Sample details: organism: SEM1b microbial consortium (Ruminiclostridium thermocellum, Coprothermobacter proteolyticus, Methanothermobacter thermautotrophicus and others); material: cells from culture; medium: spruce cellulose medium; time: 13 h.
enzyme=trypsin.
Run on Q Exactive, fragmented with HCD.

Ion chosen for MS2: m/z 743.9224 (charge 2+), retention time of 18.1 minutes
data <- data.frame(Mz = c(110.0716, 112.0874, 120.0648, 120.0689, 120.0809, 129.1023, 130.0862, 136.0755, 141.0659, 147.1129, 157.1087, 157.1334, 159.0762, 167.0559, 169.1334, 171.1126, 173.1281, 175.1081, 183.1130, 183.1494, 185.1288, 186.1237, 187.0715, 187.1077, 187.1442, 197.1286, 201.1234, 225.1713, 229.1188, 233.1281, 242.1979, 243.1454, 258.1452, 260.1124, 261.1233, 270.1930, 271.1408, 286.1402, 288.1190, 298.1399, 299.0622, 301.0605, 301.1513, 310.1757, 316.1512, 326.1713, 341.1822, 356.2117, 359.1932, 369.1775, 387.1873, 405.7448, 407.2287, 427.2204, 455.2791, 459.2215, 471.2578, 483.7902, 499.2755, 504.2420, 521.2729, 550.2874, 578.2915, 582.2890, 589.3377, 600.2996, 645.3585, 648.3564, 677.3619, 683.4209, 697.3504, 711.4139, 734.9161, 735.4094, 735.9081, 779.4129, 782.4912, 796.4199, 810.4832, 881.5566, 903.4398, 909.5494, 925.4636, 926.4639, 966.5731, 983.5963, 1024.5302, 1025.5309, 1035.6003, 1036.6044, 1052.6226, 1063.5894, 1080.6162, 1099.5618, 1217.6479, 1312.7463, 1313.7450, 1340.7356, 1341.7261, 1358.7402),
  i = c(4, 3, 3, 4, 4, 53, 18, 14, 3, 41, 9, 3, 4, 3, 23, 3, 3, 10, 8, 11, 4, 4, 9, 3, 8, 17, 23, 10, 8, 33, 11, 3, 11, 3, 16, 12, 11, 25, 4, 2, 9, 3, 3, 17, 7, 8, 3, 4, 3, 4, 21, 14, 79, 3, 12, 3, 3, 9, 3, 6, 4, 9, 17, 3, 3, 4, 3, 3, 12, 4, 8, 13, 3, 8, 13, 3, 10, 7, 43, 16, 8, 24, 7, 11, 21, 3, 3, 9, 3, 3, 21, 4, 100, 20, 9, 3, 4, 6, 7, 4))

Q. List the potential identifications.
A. RIPSGSLVVGNPYK
Probability: 0.99
Competing matches: nothing close

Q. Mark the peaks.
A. [(1080.6162, "b11"), (407.2287, "y3"), (129.1023, "y1-H2O"), (810.4832, "b8"), (147.1129, "y1"), (233.1281, "PY-CO internal"), (909.5494, "b9"), (201.1234, "SL internal"), (1052.6226, "a11"), (966.5731, "b10"), (130.0862, "y1-NH3"), (578.2915, "y5"), (310.1757, "y2"), (261.1233, "PY internal"), (881.5566, "a9"), (136.0755, "imm(Y)"), (405.7448, "b8^2+"), (735.9081, "p-NH3^2+ isotope"), (711.4139, "b7"), (455.2791, "b9^2+"), (270.1930, "b2"), (677.3619, "y6"), (258.1452, "GSL internal"), (242.1979, "a2"), (271.1408, "VGN internal"), (782.4912, "a8"), (1217.6479, "y12"), (483.7902, "b10^2+"), (183.1130, "SL-H2O internal"), (735.4094, "p-NH3^2+"), (1340.7356, "b13"), (504.2420, "y4-NH3"), (521.2729, "y4"), (1063.5894, "b11-NH3"), (683.4209, "a7"), (356.2117, "b7^2+"), (112.0874, "imm(R-NH3)"), (173.1281, "SL-CO internal"), (734.9161, "p-H2O^2+"), (589.3377, "b12^2+")]

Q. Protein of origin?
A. Putative carbonic anhydrase (paaY, B5Y950, Coprothermobacter proteolyticus), residues 125 to 138.